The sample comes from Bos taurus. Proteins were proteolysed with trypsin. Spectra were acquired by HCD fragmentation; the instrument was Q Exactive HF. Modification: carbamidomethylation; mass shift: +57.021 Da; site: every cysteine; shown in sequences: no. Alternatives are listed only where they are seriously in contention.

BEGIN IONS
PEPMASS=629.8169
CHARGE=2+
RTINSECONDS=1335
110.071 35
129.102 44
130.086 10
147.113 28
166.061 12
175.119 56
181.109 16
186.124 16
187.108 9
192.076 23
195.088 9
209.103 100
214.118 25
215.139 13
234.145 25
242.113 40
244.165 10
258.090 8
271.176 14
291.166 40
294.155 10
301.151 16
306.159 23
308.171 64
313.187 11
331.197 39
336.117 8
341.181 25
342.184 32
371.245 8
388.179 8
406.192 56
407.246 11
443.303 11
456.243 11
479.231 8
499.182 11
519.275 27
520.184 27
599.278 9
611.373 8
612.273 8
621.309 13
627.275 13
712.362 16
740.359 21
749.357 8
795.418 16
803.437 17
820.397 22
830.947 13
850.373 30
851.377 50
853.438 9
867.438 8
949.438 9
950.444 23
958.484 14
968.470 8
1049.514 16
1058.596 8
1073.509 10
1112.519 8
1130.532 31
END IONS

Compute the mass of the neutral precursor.
Evaluating 2 × (m/z − 1.00728) gives 1257.619 Da.

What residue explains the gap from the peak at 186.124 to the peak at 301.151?
The gap equals 115.027 and corresponds to aspartate (D), which has a residue mass of 115.027.

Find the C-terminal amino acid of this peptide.
K, lysine.

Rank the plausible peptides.
KGDYYIIN[Deamidated]GSK
Est. probability: 99%

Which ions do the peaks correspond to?
129.102 y1-H2O, 130.086 y1-NH3, 147.113 y1, 186.124 b2, 234.145 y2, 291.166 y3, 301.151 b3, 308.171 y6-NH3^2+, 336.117 int. GDY, 388.179 y4-H2O, 406.192 y4, 499.182 int. GDYY, 519.275 y5, 599.278 a5, 621.309 prec-NH3^2+, 627.275 b5, 712.362 a6, 740.359 b6, 795.418 y7, 853.438 b7, 950.444 b8-H2O, 958.484 y8, 968.470 b8, 1073.509 y9, 1112.519 b10, 1130.532 y10

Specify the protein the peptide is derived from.
Short/branched chain specific acyl-CoA dehydrogenase, mitochondrial (ACADSB, Q5EAD4), residues 195 to 205.

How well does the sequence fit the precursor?
By calculation the m/z is 629.8193, which means an error of -3.9 ppm.

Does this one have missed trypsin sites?
Missed cleavage count: 1; located after K1.